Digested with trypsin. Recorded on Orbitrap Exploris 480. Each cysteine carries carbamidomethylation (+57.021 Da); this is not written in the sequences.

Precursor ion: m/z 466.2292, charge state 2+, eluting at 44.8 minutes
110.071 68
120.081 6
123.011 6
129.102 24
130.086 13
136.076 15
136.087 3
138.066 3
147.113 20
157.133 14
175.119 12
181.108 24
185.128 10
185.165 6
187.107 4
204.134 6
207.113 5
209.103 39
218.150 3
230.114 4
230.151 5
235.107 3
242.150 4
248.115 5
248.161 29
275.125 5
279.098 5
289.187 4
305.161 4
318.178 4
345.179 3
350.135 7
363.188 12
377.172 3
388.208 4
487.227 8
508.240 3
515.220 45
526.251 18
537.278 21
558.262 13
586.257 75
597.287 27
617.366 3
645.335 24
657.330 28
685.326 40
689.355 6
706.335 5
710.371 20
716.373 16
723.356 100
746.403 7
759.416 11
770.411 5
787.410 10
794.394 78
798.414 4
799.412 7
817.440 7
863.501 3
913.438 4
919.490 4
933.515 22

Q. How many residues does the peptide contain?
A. The peptide is 8 residues long.

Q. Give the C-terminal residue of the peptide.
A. That is arginine (R).

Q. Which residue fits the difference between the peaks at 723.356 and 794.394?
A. Here the gap is 71.038, a match for alanine (A) with its residue mass of 71.037.

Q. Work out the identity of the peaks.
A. 110.071 = immonium H | 120.081 = immonium F | 175.119 = y1+ | 181.108 = a2+ | 209.103 = b2+ | 305.161 = y2-NH3+ | 377.172 = b3-H2O+ | 537.278 = y5+ | 706.335 = y6-NH3+ | 723.356 = y6+ | 794.394 = y7+

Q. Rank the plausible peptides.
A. HAWGSAFR
Estimated confidence: 0.98